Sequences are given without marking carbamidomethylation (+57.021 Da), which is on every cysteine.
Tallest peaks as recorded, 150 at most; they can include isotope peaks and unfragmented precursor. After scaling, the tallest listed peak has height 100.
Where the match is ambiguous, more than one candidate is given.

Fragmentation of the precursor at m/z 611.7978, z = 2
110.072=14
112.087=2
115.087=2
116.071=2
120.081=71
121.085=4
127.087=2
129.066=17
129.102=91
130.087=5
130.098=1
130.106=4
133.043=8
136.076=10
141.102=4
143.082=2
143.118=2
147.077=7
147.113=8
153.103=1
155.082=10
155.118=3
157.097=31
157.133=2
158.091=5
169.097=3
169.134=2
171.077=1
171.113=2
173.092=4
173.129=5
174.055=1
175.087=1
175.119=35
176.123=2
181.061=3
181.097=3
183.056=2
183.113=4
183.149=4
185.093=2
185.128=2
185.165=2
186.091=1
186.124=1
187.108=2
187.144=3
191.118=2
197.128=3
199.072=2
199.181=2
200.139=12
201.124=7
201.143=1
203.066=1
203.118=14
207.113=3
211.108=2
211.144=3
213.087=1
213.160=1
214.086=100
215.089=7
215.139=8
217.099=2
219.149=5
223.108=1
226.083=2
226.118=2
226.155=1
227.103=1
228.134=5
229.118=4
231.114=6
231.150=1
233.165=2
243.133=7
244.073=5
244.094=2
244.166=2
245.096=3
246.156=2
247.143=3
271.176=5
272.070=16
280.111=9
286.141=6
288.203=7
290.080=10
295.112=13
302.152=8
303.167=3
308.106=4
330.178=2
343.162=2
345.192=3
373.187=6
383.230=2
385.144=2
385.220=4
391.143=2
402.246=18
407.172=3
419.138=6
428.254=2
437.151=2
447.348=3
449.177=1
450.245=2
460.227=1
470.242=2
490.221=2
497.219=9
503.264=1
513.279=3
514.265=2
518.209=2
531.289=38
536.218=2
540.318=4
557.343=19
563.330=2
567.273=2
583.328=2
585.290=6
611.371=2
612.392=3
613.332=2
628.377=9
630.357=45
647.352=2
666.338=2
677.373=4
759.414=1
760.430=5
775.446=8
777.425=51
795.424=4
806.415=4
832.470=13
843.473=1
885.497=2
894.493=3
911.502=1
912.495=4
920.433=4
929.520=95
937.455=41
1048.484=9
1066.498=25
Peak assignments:
175.119 → y_1
288.203 → y_2
402.246 → y_3
531.289 → y_4
630.357 → y_5
777.425 → y_6
937.455 → y_7
1066.498 → y_8
157.097 → b_2
286.141 → b_3
1048.484 → b_9
158.091 → y_1-NH3
271.176 → y_2-NH3
385.220 → y_3-NH3
513.279 → y_4-H2O
514.265 → y_4-NH3
759.414 → y_6-H2O
920.433 → y_7-NH3
460.227 → y_7-H2O(2+)
129.102 → a_2
200.139 → internal NI-CO
201.124 → internal VE-CO
211.108 → internal VE-H2O
219.149 → internal FV-CO
226.083 → internal EN-H2O
228.134 → internal NI
229.118 → internal VE
244.094 → internal EN
247.143 → internal FV
272.070 → internal EC-H2O
280.111 → internal CF-CO
290.080 → internal EC
308.106 → internal CF
343.162 → internal VEN
407.172 → internal CFV
419.138 → internal ECF-H2O
437.151 → internal ECF
536.218 → internal VECF
112.087 → R-NH3 immonium
120.081 → F immonium
133.043 → C(cam) immonium
121.085 → F immonium isotope
130.106 → a_2 isotope
176.123 → y_1 isotope
201.143 → internal NI-CO isotope
Putative peptide: GVECFVENIR - 99%
Modified residues: only the fixed ones
Mass error: -0.1 ppm
Observed mass: 1221.581 Da
Order taken from the database: G1-V2

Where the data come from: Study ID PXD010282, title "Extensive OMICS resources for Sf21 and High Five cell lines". The study's record names Spodoptera frugiperda and Trichoplusia ni. Sample details: strain: Sf21; material: cells; extract: tryptic peptides, high pH reversed-phase prefractionated; method: MaxQuant Andromeda peak list, HCD FTMS. Enzyme used for proteolysis: trypsin. Fragment m/z values are singly charged equivalents where a charge could be assigned, and as recorded otherwise.